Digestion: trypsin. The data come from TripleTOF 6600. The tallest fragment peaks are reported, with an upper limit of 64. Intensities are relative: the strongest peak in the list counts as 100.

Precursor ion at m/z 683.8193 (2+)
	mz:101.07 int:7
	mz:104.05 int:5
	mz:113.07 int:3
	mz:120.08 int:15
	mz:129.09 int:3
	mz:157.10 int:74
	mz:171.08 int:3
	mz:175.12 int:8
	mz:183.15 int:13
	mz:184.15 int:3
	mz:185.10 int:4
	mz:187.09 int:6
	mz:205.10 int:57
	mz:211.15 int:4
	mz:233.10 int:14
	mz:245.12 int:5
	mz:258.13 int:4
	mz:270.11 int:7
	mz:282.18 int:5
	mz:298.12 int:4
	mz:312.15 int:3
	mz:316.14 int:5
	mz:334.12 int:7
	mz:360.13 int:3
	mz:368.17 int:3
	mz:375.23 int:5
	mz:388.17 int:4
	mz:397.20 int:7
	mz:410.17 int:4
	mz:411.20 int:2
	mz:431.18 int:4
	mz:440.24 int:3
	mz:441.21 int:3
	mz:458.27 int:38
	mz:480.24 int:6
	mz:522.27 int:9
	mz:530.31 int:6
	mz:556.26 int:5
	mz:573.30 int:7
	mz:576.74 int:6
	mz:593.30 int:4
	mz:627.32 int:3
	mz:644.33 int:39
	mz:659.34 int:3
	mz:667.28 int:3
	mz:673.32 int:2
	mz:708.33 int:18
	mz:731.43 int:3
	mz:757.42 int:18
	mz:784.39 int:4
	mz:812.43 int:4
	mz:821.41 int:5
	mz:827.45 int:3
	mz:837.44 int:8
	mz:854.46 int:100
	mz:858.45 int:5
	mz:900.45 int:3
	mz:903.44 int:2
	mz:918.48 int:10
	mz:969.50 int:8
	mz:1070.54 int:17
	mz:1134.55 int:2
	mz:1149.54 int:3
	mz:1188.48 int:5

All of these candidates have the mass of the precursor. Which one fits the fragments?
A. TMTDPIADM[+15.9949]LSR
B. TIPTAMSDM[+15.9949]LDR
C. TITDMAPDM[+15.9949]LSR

The answer is TMTDPIADM[+15.9949]LSR, option A.

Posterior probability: 99%
Explained peaks:
y1	175.12
y3	375.23
y4	522.27
y6	708.33
y7	821.41
y8	918.48
y10	1134.55
b2	233.10
y4-CH4SO	458.27
y8-H2O	900.45
y9-CH4SO	969.50
a2	205.10
int PIA	282.18
imm. M	104.05